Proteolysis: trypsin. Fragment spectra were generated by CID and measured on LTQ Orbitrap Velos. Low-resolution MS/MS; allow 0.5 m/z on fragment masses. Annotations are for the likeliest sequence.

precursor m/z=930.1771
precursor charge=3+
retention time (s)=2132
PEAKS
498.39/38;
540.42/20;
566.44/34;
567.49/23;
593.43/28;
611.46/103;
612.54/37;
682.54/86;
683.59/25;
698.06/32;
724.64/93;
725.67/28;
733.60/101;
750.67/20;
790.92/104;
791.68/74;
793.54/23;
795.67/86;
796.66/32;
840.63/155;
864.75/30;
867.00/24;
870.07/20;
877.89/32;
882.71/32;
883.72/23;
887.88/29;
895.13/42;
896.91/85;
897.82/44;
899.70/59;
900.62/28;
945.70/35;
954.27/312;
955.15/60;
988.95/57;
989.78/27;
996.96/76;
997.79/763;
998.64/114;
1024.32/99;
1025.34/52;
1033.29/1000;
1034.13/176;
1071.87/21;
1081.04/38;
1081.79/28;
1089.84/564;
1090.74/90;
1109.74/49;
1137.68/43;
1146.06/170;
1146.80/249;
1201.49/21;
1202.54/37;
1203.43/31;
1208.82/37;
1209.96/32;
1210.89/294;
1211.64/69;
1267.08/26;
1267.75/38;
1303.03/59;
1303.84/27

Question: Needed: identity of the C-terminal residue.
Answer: Arginine, written R.

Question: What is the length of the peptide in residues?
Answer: The peptide has 25 residues.

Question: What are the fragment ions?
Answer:
| m/z | ion |
|---|---|
| 899.70 | y7 |
| 733.60 | y12²⁺ |
| 790.92 | y13²⁺ +D |
| 840.63 | y14²⁺ +V |
| 896.91 | y15²⁺ +I |
| 954.27 | y16²⁺ +N |
| 997.79 | y17²⁺ +S |
| 1033.29 | y18²⁺ +A |
| 1089.84 | y19²⁺ +L |
| 1146.06 | y20²⁺ +L |
| 1210.89 | y21²⁺ +E |
| 498.39 | b5 |
| 611.46 | b6 +L |
| 724.64 | b7 +L |
| 795.67 | b8 +A |
| 882.71 | b9 +S |
| 1109.74 | b11 +NI |
| 1208.82 | b12 +V |
| 1024.32 | y18-H2O²⁺ |
| 864.75 | b9-H2O |
| 612.54 | b6+i |
| 725.67 | b7+i |
| 796.66 | b8+i |
| 883.72 | b9+i |
| 900.62 | y7+i |
| 1209.96 | b12+i |

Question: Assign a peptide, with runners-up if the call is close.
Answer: LAALELLASNIVDAQNSR[+10.0083]PIEDLFR[+10.0083]
How sure: firm